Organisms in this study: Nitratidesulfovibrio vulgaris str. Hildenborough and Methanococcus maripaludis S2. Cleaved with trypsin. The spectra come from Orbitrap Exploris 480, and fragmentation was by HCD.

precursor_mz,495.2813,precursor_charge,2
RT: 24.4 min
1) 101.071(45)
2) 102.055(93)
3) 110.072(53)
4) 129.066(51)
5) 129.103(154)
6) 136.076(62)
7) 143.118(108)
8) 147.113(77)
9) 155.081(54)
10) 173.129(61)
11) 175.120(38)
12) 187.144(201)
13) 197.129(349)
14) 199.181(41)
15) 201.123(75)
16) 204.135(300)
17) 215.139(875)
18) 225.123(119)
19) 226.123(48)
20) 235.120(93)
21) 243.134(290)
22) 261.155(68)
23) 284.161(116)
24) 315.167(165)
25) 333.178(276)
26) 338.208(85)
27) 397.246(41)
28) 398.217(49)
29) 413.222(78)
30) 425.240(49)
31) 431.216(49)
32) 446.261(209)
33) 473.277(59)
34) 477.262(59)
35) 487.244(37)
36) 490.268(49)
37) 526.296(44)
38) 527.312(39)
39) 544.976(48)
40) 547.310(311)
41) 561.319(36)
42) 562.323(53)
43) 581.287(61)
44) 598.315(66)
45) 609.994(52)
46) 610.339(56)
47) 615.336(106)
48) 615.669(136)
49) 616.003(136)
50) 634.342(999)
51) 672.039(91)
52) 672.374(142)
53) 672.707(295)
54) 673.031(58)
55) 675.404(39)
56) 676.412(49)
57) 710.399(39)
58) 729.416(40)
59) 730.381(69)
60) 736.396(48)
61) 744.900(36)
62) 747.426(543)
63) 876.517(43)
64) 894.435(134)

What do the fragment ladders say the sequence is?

The 2+ precursor at m/z 495.2813 corresponds to a neutral mass of 988.548 Da.

y series | from C-terminus | start H2O + H+ (19.018):
y1 147.113: +128.095 = K
y2 204.135: +57.022 = G
y3 333.178: +129.043 = E
y4 446.261: +113.083 = L/I
y5 547.310: +101.049 = T
y6 634.342: +87.032 = S
y7 747.426: +113.084 = L/I
Intact peptide (MH+) less the final y ion: 242.13 = perhaps E + L/I, or K + N (order unknown)

Sequence with mass gaps: <242.13>LSTLEGK. Any L could be I.

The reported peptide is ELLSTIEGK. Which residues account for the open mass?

Gap 242.13 -> EL (242.127)
The whole peptide comes to 988.544 Da, against 988.548 measured.

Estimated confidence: 0.99
What each peak is:
  634.342 y6
  215.139 a2
  747.426 y7
  547.310 y5
  204.135 y2
  243.134 b2
  333.178 y3
  446.261 y4
  315.167 y3-18
  129.103 y1-18
  225.123 b2-18
  102.055 a1
  338.208 b3-18
  147.113 y1
  201.123 internal LS
  173.129 internal LS-28
  425.240 b4-18
  431.216 internal STIE
  729.416 y7-18